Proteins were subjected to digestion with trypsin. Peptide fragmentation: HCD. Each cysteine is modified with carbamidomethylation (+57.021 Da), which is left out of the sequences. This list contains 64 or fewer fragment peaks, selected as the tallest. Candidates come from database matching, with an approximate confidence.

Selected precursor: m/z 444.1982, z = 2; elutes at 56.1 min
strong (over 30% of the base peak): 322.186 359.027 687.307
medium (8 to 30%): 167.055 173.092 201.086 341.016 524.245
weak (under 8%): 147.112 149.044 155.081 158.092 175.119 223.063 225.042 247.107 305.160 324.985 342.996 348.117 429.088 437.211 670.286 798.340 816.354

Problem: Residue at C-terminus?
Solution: R = arginine.

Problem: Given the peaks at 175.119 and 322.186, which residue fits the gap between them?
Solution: Difference 147.067, in line with phenylalanine (F) (residue mass 147.068).

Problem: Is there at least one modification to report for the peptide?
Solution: No modifications to list.

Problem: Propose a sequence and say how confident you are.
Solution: AEYSDFR (prob. 0.99)

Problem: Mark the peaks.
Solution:
ion	m/z
y1+	175.119
y2+	322.186
y3+	437.211
y4+	524.245
y5+	687.307
y6+	816.354
b2+	201.086
y1-NH3+	158.092
y2-NH3+	305.160
y5-NH3+	670.286
y6-H2O+	798.340
a2+	173.092

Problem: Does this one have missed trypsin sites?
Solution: The peptide contains none.

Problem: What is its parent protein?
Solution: Uncharacterized protein (Bd2680, Q6MJT8, Bdellovibrio bacteriovorus), residues 497 to 503.